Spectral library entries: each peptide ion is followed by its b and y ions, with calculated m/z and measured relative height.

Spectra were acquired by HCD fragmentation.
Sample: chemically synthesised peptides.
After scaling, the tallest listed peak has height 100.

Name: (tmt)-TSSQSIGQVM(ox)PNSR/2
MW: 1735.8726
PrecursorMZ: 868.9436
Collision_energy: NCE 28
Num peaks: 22
175.119 63 y1+
262.151 16 y2+
331.218 70 b1+
376.194 3 y3+
418.250 42 b2+
473.247 89 y4+
505.282 37 b3+
620.282 9 y5+
633.341 57 b4+
719.350 5 y6+
720.373 87 b5+
833.457 61 b6+
847.409 12 y7+
890.478 40 b7+
904.431 21 y8+
1017.515 8 y9+
1018.537 100 b8+
1104.547 11 y10+
1117.605 87 b9+
1264.641 26 b10+
1319.637 7 y12+
1406.669 6 y13+

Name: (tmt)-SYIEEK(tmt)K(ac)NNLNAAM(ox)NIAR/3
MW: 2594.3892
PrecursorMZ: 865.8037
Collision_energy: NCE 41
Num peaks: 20
175.119 100 y1+
246.156 24 y2+
317.202 82 b1+
359.240 11 y3+
473.283 27 y4+
480.266 80 b2+
495.263 1 y9++
593.350 39 b3+
604.850 25 b6++
620.318 2 y5+
689.903 21 b7++
722.392 42 b4+
746.924 28 b8++
803.946 45 b9++
851.435 25 b5+
860.488 14 b10++
917.509 28 b11++
953.028 14 b12++
988.546 6 b13++
1208.693 3 b6+

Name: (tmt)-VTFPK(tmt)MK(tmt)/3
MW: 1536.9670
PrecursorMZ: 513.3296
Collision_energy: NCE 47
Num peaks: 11
329.239 100 b1+
376.276 76 y1+
430.286 95 b2+
481.317 58 y4++
507.316 70 y2+
516.336 8 b5++
554.851 17 y5++
577.355 47 b3+
605.375 15 y6++
864.574 6 y3+
961.627 20 y4+

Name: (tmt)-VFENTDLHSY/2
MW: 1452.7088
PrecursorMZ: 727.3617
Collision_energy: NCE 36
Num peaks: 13
182.081 2 y1+
269.113 2 y2+
329.239 17 b1+
406.172 10 y3+
476.307 12 b2+
519.256 1 y4+
593.309 2 b8++
605.350 17 b3+
636.825 2 b9++
719.393 12 b4+
820.440 5 b5+
935.467 100 b6+
1048.551 23 b7+

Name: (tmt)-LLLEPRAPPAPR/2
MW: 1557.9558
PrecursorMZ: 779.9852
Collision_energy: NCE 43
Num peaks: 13
175.119 36 y1+
272.172 19 y2+
343.254 100 b1+
431.256 12 y8++
440.262 12 y4+
456.338 80 b2+
476.313 4 b6++
537.314 35 y5+
569.422 42 b3+
608.352 19 y6+
698.465 54 b4+
795.518 3 b5+
861.505 4 y8+